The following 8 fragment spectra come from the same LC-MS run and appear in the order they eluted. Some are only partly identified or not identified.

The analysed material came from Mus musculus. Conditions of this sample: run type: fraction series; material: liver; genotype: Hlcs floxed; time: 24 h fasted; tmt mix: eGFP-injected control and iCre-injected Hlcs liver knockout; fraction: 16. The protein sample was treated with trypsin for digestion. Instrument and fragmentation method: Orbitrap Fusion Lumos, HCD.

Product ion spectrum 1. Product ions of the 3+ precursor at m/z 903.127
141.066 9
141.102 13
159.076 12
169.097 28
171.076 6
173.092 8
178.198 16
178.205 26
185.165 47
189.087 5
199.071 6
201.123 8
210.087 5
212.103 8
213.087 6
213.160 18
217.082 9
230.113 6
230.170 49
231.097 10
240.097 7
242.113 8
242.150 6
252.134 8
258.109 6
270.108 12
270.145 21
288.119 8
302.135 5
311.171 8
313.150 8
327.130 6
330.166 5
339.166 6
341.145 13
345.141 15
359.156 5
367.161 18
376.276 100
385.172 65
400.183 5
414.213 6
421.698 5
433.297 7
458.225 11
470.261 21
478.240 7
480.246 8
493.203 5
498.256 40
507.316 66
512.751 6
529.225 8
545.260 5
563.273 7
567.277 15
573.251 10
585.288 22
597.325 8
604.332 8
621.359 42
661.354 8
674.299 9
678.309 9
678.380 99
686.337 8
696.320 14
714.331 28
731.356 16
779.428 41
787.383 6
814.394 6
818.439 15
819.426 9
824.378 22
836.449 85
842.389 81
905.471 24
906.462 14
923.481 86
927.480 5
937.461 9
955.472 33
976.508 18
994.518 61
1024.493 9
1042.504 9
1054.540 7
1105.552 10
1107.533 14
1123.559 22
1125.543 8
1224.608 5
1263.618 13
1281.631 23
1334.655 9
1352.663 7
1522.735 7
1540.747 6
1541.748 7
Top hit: VIPATDLSEQISTAGTEASGTGNMK[+229.1629] - very strong
Calculated mass: 2706.3585 Da
Bond coverage: 16 of 24
Measured neutral mass: 2706.359 Da
Fragment annotation:
376.28	y1
678.38	y4
923.48	y7
836.45	y6
507.32	y2
385.17	int PATD
994.52	y8
230.17	intact tag
185.17	a2
621.36	y3
779.43	y5
498.26	int PATDL
169.10	int PA
905.47	y7-H2O
1281.63	y11
585.29	int PATDLS
1123.56	y9
270.15	int PAT
976.51	y8-H2O
213.16	b2
818.44	y6-H2O
345.14	int SEQ
906.46	y7-NH3
1263.62	y11-H2O
141.10	int PA-CO
270.11	int ATD-H2O
159.08	int GT
458.23	int LSEQ
231.10	int TE
1105.55	y9-H2O
819.43	y6-NH3
141.07	int GT-H2O
217.08	int TD
1334.66	y12-H2O
212.10	int TAG-H2O
288.12	int ATD
604.33	y3-NH3
252.13	int PAT-H2O
173.09	int AT
201.12	int LS
597.33	b6
661.35	y4-NH3
240.10	int EQ-H2O
1352.66	y12
1054.54	b10
1541.75	y14 iso1
1522.74	y14-H2O
171.08	int ST-H2O
1540.75	y14
242.15	int QI
199.07	int TD-H2O
213.09	int TE-H2O
258.11	int EQ
230.11	int TAG
327.13	int SEQ-H2O
1224.61	y10
330.17	int TDL
359.16	int AGTE
302.14	int TEA
189.09	int ST

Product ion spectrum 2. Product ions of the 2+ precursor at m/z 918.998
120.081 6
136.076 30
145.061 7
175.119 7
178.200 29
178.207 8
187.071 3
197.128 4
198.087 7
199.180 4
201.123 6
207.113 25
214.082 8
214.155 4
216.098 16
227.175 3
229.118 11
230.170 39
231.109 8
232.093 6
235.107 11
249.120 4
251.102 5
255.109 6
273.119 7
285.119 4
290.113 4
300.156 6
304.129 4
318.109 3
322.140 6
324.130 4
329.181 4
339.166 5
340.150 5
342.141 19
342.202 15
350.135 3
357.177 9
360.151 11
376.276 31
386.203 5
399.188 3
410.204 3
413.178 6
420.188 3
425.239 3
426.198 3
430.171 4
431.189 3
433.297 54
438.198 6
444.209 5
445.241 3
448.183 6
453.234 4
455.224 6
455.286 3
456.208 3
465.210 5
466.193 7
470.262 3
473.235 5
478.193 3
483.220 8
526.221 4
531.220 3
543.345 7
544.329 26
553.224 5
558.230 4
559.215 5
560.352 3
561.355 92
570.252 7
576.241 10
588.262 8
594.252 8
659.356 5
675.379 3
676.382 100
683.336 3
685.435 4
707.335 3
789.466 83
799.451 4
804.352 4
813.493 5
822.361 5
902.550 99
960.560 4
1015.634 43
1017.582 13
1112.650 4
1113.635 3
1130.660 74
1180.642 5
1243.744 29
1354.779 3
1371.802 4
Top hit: AYSGSQIDILIDQGK[+229.1629] - very strong
Calculated mass: 1835.9832 Da
Bond coverage: 12 of 14
Measured neutral mass: 1835.981 Da
Fragment annotation:
676.38	y4
902.55	y6
561.36	y3
789.47	y5
1130.66	y8
433.30	y2
1015.63	y7
230.17	intact tag
376.28	y1
136.08	immonium Y
1243.74	y9
544.33	y3-NH3
207.11	a2
216.10	int SQ
342.20	int IDI
360.15	int SGSQ
235.11	b2
229.12	int ID
576.24	b6-H2O
357.18	int QID
214.08	int SGS-H2O
594.25	b6
543.35	y3-H2O
145.06	int SG
273.12	int GSQ
198.09	int SQ-H2O
466.19	b5
232.09	int SGS
438.20	a5
448.18	b5-H2O
322.14	b3
255.11	int GSQ-H2O
201.12	int ID-CO
386.20	int GSQI
444.21	int SQID
822.36	b8
659.36	y4-NH3
251.10	int YS
1371.80	y10
304.13	b3-H2O
199.18	int IL-CO
804.35	b8-H2O
1112.65	y8-H2O
329.18	int SQI
455.29	int IDIL
1354.78	y10-NH3
1113.64	y8-NH3
227.18	int IL
707.34	b7
470.26	int QIDI

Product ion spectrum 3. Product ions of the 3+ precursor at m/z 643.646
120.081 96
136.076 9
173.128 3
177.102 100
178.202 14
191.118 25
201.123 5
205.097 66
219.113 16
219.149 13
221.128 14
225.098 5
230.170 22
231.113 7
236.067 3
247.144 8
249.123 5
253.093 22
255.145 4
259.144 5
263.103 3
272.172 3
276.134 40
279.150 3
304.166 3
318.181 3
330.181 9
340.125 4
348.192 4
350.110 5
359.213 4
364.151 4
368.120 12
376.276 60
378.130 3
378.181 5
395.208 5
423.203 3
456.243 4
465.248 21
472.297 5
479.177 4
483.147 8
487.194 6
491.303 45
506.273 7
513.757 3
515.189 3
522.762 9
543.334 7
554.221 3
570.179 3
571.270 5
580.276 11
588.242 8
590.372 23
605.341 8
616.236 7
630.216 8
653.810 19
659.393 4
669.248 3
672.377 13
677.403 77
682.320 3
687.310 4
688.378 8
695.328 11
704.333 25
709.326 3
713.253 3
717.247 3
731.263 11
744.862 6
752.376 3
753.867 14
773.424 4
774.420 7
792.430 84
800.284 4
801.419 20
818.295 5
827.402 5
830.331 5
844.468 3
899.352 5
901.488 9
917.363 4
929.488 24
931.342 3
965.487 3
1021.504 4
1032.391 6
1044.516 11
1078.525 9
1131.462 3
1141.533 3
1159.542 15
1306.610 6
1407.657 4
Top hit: GFAFVTFDDHDSVDK[+229.1629] - very strong
Calculated mass: 1927.9155 Da
Bond coverage: 13 of 14
Measured neutral mass: 1927.916 Da
Fragment annotation:
177.10	a2
120.08	immonium F
792.43	y5
677.40	y4
205.10	b2
376.28	y1
491.30	y2
276.13	b3
704.33	y10 2+
191.12	int FA-CO
929.49	y6
590.37	y3
230.17	intact tag
253.09	int DH
465.25	y6 2+
653.81	y9 2+
219.11	int FA
1159.54	y8
221.13	int TF-CO
753.87	y11 2+
219.15	int FV-CO
368.12	int DDH
1044.52	y7
695.33	y10-H2O 2+
580.28	y8 2+
522.76	y7 2+
330.18	int FVT-H2O
247.14	int FV
483.15	int DDHD
231.11	int TF-H2O
774.42	y5-H2O
744.86	y11-H2O 2+
1306.61	y9
827.40	y12 2+
249.12	int TF
201.12	int VT
225.10	int DH-CO
395.21	a4
571.27	y8-H2O 2+
479.18	int TFDD
456.24	y6-H2O 2+
659.39	y4-H2O
364.15	int TFD
340.13	int HDS
348.19	int FVT
1407.66	y10
513.76	y7-H2O 2+
378.13	int FDD
318.18	int AFV
515.19	int FDDH
752.38	b7-H2O
423.20	b4
173.13	int VT-CO
1141.53	y8-H2O
263.10	int FD

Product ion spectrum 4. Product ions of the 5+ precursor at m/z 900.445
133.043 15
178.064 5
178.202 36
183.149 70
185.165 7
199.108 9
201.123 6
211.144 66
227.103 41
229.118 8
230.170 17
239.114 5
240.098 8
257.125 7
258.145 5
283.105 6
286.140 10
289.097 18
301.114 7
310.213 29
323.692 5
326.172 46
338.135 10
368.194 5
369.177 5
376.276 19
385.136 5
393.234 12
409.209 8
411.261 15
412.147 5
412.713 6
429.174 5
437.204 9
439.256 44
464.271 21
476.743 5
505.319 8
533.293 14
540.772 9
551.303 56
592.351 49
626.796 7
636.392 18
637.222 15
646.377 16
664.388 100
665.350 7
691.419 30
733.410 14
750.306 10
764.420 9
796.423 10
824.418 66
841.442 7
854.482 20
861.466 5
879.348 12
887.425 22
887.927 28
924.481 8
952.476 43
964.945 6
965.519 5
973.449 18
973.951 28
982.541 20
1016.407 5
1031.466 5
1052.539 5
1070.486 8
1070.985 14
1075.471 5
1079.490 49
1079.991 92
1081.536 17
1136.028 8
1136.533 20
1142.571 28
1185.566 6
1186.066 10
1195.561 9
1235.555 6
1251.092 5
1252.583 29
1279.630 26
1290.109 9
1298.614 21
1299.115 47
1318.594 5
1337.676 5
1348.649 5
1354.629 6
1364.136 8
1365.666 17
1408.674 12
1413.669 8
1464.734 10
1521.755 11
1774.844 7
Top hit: [+229.1629]-YASIC[+57.0215]QQN[+0.9840]GLVPIVEPEVLPDGDHDLEHC[+57.0215]QYVSEK[+229.1629] - strong
Calculated mass: 4497.1874 Da
Bond coverage: 26 of 34
Measured neutral mass: 4497.189 Da
Fragment annotation:
664.39	b4
1079.99	y16 2+ iso1
183.15	int PI-CO
824.42	b5
211.14	int PI
551.30	b3
592.35	y3
1079.49	y16 2+
1299.12	y20 2+ iso1
326.17	int VEP
439.26	int PIVE
952.48	b6
227.10	int EP
691.42	y4
310.21	int LVP
1252.58	b9
973.95	y14 2+ iso1
1142.57	y7
887.93	y12 2+ iso1
1279.63	y8
887.43	y12 2+
1298.61	y20 2+
464.27	b2
854.48	y5
982.54	y6
1136.53	y17 2+ iso1
376.28	y1
973.45	y14 2+
289.10	int C[+57.0215]Q
636.39	a4
230.17	intact tag
1365.67	b10
646.38	b4-H2O
637.22	int PDGDHD
133.04	immonium C(cam)
533.29	b3-H2O
1070.99	y16-NH3 2+
1408.67	y9
393.23	b1
1521.76	y10
796.42	a5
1464.73	b11
286.14	int N[+0.9840]GL
1186.07	y18 2+ iso1
1195.56	b8
1290.11	y20-NH3 2+
199.11	int EP-CO
505.32	y2
229.12	int VE
1136.03	y17 2+
924.48	a6
1070.49	y16-H2O 2+
301.11	int QN[+0.9840]G
665.35	int PIVEPE
257.13	int QQ
1354.63	y21-NH3 2+
1235.56	b9-NH3
201.12	int SI
964.95	y14-NH3 2+
1185.57	y18 2+
1348.65	b10-NH3
1337.68	a10
965.52	y6-NH3
429.17	int QQN[+0.9840]G
385.14	int PDGD

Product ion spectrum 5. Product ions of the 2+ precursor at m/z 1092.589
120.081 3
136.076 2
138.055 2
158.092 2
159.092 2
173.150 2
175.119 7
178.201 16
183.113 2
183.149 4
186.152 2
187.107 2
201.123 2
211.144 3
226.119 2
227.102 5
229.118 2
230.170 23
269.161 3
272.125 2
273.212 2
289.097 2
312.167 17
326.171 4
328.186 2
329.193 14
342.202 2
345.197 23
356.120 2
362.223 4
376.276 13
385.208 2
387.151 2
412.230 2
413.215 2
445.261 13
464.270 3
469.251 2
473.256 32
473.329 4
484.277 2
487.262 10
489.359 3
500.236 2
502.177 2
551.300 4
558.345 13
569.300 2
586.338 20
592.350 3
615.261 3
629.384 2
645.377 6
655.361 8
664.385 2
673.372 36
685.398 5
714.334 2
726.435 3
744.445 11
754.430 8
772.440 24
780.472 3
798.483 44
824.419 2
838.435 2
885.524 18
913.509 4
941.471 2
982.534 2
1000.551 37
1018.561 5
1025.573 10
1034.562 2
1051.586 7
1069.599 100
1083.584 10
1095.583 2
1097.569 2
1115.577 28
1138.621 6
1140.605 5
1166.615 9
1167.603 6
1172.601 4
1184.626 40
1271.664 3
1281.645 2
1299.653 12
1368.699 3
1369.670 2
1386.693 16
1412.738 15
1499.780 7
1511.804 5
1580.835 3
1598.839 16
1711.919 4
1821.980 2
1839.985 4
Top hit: [+229.1629]-DQLSVLDN[+0.9840]GVDIVVGTPGR - very strong
Calculated mass: 2183.1637 Da
Bond coverage: 16 of 18
Measured neutral mass: 2183.163 Da
Fragment annotation:
1069.60	y11
798.48	y8
1184.63	y12
1000.55	b7
673.37	b4
473.26	b2
1115.58	b8
772.44	b5
345.20	b1
230.17	intact tag
586.34	b3
885.52	b6
312.17	y3-NH3
1386.69	b11
1598.84	b13
1412.74	y14
329.19	y3
558.35	a3
445.26	a2
1299.65	y13
744.45	a5
1083.58	parent-H2O 2+
487.26	y5
1166.62	y12-H2O
655.36	b4-H2O
754.43	b5-H2O
175.12	y1
1051.59	y11-H2O
1499.78	b12
645.38	a4
1167.60	y12-NH3
1511.80	y15
685.40	y7
913.51	y9
1711.92	y17
1839.99	y18
1172.60	b9
780.47	y8-H2O
1580.84	b13-H2O
1271.66	b10
201.12	int LS
387.15	int DN[+0.9840]GV
413.22	y4-NH3
1097.57	b8-H2O
982.53	b7-H2O
1281.65	y13-H2O
385.21	int GVDI
328.19	int VLD
158.09	y1-NH3
272.13	int N[+0.9840]GV
469.25	y5-H2O
412.23	y4-H2O
1369.67	b11-NH3
229.12	int LD
183.11	int LS-H2O
187.11	int SV
1821.98	y18-H2O
569.30	y6-NH3

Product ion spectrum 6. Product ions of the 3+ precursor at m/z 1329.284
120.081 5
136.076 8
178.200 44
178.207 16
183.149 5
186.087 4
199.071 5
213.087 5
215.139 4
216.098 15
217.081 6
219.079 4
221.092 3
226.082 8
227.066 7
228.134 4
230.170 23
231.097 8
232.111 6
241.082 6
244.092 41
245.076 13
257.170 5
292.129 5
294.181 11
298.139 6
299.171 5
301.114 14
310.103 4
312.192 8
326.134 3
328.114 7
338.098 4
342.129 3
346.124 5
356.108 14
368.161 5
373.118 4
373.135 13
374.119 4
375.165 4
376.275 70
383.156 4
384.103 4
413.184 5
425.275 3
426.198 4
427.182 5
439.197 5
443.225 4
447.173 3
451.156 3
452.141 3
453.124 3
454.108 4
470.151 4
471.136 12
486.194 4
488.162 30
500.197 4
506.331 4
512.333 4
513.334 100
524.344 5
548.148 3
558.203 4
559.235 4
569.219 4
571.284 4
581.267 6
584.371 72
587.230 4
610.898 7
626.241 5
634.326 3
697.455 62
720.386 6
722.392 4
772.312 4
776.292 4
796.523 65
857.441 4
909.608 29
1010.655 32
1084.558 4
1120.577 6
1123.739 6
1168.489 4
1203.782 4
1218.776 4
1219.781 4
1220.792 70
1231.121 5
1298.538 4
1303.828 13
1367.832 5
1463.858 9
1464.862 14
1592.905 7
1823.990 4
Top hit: NEEDVGAGDQGLMFGYATDETEEC[+57.0215]M[+15.9949]PLTIVLAHK[+229.1629] - strong; NEEDVGAGDQGLM[+15.9949]FGYATDETEEC[+57.0215]MPLTIVLAHK[+229.1629] - very weak
Calculated mass: 3984.8270 Da
Bond coverage: 15 of 33
Measured neutral mass: 3984.830 Da
Fragment annotation for the first candidate:
513.33	y2
584.37	y3
376.28	y1
1220.79	y9
796.52	y5
697.46	y4
244.09	b2
1010.66	y7
488.16	b4
909.61	y6
230.17	intact tag
216.10	a2
301.11	int GDQ
1464.86	y11-CH4SO iso1
356.11	b3-NH3
1303.83	y10-CH4SO
245.08	int ED
373.14	b3
471.14	b4-NH3
294.18	int PLT-H2O
1463.86	y11-CH4SO
226.08	b2-H2O
312.19	int PLT
231.10	int ET
136.08	immonium Y
1592.91	y12-CH4SO
610.90	y9 2+
227.07	b2-NH3
328.11	int TDE-H2O
217.08	int TD
1123.74	y8
524.34	int PLTIV
199.07	int TD-H2O
292.13	int GYA
346.12	int TDE
257.17	y2 2+
439.20	int FGYA
368.16	int FGY
213.09	int ET-H2O
1367.83	y10
299.17	int QGL
120.08	immonium F
626.24	b6-H2O
215.14	int LT
587.23	b5
470.15	b4-H2O
374.12	int EED
1298.54	b13-H2O
569.22	b5-H2O
559.24	a5
186.09	int QG
772.31	b8
228.13	int VGA
425.28	int PLTI
447.17	int TDET
221.09	int GY

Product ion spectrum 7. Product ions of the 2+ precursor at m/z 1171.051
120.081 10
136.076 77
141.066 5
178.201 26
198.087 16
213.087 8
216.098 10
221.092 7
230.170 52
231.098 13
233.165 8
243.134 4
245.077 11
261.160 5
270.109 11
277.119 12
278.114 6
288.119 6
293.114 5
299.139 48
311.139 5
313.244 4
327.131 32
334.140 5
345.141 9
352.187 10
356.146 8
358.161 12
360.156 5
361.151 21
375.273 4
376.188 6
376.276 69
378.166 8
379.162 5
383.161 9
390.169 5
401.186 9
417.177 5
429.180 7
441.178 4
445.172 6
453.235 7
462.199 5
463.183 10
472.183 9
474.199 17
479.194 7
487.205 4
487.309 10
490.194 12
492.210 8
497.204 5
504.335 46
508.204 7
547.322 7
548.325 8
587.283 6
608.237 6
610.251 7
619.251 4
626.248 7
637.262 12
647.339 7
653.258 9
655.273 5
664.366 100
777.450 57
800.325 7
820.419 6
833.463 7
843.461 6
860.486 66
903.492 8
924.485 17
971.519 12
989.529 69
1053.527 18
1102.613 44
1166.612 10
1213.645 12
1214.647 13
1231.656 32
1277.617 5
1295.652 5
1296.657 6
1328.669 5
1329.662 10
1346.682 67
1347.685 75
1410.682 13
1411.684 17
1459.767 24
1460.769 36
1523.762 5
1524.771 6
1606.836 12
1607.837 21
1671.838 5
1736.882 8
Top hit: YYGGTEFIDELEM[+15.9949]LC[+57.0215]QK[+229.1629] - very strong
Calculated mass: 2340.0857 Da
Bond coverage: 12 of 16
Measured neutral mass: 2340.087 Da
Fragment annotation:
664.37	y3
136.08	immonium Y
1347.69	y9-CH4SO iso1
376.28	y1
989.53	y6-CH4SO
1346.68	y9-CH4SO
860.49	y5-CH4SO
777.45	y4
230.17	intact tag
299.14	a2
504.34	y2
1102.61	y7-CH4SO
1460.77	y10-CH4SO iso1
1231.66	y8-CH4SO
327.13	b2
1459.77	y10-CH4SO
1607.84	y11-CH4SO iso1
1053.53	y6
924.49	y5
1411.68	y9 iso1
198.09	int GGT-H2O
1410.68	y9
358.16	int IDE
1606.84	y11-CH4SO
270.11	int GTE-H2O
487.31	y2-NH3
216.10	int GGT
1166.61	y7
120.08	immonium F
653.26	b6-H2O
345.14	int GGTE
378.17	int TEF
800.33	b7-H2O
647.34	y3-NH3
1296.66	y8 iso1
288.12	int GTE
1524.77	y10 iso1
376.19	int FID
278.11	int YGG
379.16	int YGGT
1523.76	y10
360.16	int TEF-H2O
390.17	int LEM[+15.9949]
1295.65	y8
441.18	b4
487.21	int DELE

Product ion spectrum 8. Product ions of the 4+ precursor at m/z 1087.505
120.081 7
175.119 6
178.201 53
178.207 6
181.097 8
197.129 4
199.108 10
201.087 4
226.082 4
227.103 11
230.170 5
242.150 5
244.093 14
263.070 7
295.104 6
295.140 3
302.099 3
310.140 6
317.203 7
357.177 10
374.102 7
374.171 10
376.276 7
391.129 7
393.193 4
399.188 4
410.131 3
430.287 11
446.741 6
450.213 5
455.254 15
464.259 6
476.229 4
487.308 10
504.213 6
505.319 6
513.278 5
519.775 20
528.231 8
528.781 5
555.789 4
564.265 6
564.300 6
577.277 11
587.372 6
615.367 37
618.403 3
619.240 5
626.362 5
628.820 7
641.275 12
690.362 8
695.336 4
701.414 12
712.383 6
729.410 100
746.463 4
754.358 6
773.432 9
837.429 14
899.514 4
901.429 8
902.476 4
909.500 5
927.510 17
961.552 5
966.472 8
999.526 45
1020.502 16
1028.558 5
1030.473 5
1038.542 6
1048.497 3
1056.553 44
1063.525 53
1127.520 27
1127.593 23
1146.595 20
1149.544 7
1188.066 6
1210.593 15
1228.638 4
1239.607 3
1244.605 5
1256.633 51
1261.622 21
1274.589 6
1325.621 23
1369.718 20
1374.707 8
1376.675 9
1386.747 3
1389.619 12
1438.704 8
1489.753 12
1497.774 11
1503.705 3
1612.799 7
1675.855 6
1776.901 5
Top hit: [+229.1629]-SLGQNPTEAELQDM[+15.9949]INEVDADGNGTIDFPEFLTMM[+31.9898]AR - weak; [+229.1629]-SLGQNPTEAELQDM[+15.9949]INEVDADGNGTIDFPEFLTM[+31.9898]MAR - very weak
Measured neutral mass: 4345.991 Da
Fragment annotation for the first candidate:
729.41	b5
1256.63	b10
1056.55	b8
615.37	b4
1127.52	y9
1127.59	b9
1369.72	b11
927.51	b7
244.09	int ADG
701.41	a5
1389.62	y11
641.28	y5
1497.77	b12
430.29	b2
374.17	int FPE
357.18	int LQD
487.31	b3
901.43	y7
528.23	int PTEAE
391.13	int QDM[+15.9949]
317.20	b1
120.08	immonium F
1612.80	b13
564.27	y9 2+
587.37	a4
754.36	y6
504.21	int LQDM[+15.9949]
712.38	b5-NH3
1274.59	y10
175.12	y1
1038.54	b8-H2O
230.17	intact tag
909.50	b7-H2O
1030.47	y8
1028.56	a8
399.19	int PTEA
899.51	a7
1228.64	a10
302.10	int DAD
1239.61	b10-NH3